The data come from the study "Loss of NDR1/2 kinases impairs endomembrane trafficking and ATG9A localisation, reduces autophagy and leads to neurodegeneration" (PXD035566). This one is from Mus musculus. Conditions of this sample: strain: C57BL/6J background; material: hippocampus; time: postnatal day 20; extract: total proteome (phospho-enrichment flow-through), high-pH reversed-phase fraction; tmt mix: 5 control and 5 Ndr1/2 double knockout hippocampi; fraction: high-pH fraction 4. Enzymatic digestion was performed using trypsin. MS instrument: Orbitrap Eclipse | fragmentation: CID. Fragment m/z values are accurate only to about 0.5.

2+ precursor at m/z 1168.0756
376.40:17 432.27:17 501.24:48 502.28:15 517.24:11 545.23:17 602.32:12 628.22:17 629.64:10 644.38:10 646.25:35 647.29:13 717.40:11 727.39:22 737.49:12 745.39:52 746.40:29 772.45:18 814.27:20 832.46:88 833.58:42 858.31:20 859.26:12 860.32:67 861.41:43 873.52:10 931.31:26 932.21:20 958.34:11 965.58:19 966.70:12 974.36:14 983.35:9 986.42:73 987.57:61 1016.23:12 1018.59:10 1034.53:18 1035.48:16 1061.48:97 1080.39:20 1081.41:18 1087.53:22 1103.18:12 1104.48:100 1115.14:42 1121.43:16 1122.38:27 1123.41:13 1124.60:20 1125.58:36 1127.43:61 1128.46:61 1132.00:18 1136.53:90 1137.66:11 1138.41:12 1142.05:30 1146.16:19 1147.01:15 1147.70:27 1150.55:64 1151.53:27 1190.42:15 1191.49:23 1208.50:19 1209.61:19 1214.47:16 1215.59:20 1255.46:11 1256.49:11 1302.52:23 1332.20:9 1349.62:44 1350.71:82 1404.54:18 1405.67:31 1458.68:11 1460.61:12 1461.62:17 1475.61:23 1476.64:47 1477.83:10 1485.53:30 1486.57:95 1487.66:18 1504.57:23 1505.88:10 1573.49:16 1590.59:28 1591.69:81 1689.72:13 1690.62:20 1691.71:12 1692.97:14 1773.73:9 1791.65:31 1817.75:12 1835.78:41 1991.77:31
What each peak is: 501.24 y3, 860.32 y6, 931.31 y7, 1127.43 y9, 1214.47 y10, 1590.59 y13, 1689.72 y14, 432.27 b2, 545.23 b3, 646.25 b4, 745.39 b5, 832.46 b6, 1034.53 b7, 1121.43 b8, 1208.50 b9, 1404.54 b11, 1475.61 b12, 1486.57 y12-NH3, 1773.73 y15-NH3, 628.22 b4-H2O, 727.39 b5-H2O, 517.24 a3, 717.40 a5, 502.28 y3 M+1, 647.29 b4 M+1, 746.40 b5 M+1, 833.58 b6 M+1, 861.41 y6 M+1, 932.21 y7 M+1, 1487.66 y12-NH3 M+1
Call: [+229.1629]-DSLTVSW[+15.9949]SSPVAPFDYYR 75%; else none of these 25%
Precursor neutral mass: 2334.137 Da